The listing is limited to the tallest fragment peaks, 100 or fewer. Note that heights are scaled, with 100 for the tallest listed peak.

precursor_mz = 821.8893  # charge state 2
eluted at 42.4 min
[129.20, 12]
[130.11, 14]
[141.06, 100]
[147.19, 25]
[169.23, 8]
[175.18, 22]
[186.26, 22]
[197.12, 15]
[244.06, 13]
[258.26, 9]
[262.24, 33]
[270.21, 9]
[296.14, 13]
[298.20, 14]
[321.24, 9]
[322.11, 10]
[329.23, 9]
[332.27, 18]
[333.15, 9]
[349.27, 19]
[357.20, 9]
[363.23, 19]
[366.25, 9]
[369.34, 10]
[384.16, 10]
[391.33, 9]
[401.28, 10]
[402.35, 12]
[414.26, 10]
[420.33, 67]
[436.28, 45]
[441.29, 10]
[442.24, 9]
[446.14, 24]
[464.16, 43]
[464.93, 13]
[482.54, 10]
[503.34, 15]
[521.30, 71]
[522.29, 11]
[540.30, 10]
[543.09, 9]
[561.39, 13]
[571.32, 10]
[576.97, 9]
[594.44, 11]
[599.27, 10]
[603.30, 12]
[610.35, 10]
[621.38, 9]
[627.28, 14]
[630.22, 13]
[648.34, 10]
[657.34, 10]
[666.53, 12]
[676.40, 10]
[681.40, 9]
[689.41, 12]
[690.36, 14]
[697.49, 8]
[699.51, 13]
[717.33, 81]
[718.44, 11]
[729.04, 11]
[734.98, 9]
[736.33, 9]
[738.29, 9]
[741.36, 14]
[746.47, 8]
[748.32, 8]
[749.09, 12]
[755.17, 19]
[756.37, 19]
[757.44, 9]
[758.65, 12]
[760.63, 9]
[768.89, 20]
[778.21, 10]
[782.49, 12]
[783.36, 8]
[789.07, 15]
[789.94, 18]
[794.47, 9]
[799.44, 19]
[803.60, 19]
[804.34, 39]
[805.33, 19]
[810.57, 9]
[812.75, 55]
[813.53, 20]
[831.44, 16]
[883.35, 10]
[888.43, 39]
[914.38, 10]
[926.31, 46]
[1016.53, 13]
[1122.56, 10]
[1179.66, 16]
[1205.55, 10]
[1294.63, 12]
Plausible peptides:
#1 K(+57.02)YDYQGNPVTGTDK | 70%
#2 (+57.02)-KYDYQGNPVTGTDK | 20%
The site of the modification is ambiguous.
Peak assignments (best match):
129.20 → y1-H2O
130.11 → y1-NH3
147.19 → y1
262.24 → y2
321.24 → a2
332.27 → b2-NH3
349.27 → b2
363.23 → y3
420.33 → y4
436.28 → a3
446.14 → b3-H2O
464.16 → b3
521.30 → y5
522.29 → y5 13C
599.27 → a4
610.35 → b4-NH3
627.28 → b4
717.33 → y7
718.44 → y7 13C
738.29 → b5-NH3
794.47 → b6-H2O
812.75 → parent-H2O++
831.44 → y8
888.43 → y9
926.31 → b7
1016.53 → y10
1122.56 → b9
1179.66 → y11
1205.55 → b10-H2O
1294.63 → y12

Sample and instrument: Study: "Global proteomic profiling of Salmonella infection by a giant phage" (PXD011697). Sample details: organism: Salmonella enterica serovar Typhimurium; material: cells; medium: M9CA medium with glucose. Peptides were produced with trypsin as the protease. Which instrument? Orbitrap Fusion Lumos. Fragment m/z values are accurate only to about 0.5.